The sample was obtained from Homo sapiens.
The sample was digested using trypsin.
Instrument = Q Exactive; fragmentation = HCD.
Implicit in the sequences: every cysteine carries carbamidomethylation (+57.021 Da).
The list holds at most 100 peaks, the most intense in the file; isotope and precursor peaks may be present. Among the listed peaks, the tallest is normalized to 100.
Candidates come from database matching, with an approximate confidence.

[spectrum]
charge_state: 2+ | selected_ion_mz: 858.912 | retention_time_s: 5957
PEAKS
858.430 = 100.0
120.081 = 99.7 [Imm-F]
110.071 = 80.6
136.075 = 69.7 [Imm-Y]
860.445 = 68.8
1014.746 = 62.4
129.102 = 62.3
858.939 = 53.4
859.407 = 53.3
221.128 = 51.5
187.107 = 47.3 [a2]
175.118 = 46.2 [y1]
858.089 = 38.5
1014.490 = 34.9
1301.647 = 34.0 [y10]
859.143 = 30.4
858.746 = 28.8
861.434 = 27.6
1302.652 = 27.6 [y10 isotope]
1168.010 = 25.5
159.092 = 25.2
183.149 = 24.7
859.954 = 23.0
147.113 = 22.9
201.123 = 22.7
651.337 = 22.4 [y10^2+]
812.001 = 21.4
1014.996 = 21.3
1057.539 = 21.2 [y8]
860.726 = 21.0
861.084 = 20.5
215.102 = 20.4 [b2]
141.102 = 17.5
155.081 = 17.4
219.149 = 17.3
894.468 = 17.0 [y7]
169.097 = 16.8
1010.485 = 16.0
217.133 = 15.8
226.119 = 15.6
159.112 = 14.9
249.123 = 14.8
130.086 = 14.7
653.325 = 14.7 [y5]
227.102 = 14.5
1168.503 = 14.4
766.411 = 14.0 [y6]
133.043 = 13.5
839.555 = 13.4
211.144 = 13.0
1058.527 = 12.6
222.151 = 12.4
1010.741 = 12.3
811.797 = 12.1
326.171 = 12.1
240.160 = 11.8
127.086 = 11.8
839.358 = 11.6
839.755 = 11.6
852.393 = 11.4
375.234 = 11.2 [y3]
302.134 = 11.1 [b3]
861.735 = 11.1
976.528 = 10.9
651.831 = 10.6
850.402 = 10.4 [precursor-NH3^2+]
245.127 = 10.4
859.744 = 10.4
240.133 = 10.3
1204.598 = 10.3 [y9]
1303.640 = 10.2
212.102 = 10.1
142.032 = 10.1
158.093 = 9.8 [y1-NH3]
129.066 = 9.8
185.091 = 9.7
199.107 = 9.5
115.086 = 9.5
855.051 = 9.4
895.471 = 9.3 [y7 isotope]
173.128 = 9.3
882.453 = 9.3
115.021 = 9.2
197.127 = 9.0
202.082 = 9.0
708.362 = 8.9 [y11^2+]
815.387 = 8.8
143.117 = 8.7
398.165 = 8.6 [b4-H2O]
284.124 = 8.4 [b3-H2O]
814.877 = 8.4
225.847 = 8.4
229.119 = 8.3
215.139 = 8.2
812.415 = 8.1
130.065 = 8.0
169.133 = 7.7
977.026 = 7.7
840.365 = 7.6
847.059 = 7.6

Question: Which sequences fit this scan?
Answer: DVSNPFYQLYDTVR (prob. 0.99)

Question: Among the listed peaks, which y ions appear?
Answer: y1, y3, y5, y6, y7, y8, y9, y10 and y11.

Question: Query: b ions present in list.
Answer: b2 and b3.

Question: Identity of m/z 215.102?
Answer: Peak at m/z 215.102, assigned b2: the first 2 residues (DV), charge 1+.